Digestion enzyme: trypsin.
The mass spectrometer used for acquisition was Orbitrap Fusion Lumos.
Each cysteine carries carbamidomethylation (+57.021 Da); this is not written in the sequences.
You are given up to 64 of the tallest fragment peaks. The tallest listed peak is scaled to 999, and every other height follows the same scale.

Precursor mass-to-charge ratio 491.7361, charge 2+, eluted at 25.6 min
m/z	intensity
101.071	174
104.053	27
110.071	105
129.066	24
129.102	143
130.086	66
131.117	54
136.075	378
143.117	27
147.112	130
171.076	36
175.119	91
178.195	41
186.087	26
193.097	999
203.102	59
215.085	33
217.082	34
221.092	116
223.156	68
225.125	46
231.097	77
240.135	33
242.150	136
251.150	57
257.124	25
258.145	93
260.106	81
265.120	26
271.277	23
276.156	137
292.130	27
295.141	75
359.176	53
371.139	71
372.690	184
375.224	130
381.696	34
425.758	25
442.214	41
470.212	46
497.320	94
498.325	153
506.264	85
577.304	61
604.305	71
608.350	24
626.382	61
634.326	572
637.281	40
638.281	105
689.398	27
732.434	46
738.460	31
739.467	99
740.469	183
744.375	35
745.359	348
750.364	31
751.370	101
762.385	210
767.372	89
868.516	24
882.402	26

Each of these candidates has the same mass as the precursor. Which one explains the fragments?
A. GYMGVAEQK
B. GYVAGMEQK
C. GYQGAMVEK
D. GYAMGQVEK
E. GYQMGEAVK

Result: C, GYQGAMVEK.

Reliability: near certain
Peak assignments: 193.097 a2 | 634.326 y6 | 136.075 imm. Y | 745.359 y7-NH3 | 762.385 y7 | 372.690 y7-H2O^2 | 101.071 imm. Q | 129.102 y1-H2O | 276.156 y2 | 375.224 y3 | 147.112 y1 | 221.092 b2 | 258.145 y2-H2O | 506.264 y4 | 260.106 internal-GAM | 130.086 y1-NH3 | 577.304 y5 | 359.176 internal-GAMV | 744.375 y7-H2O | 381.696 y7^2 | 104.053 imm. M | 292.130 internal-YQ | 186.087 internal-QG | 257.124 internal-QGA | 129.066 internal-GA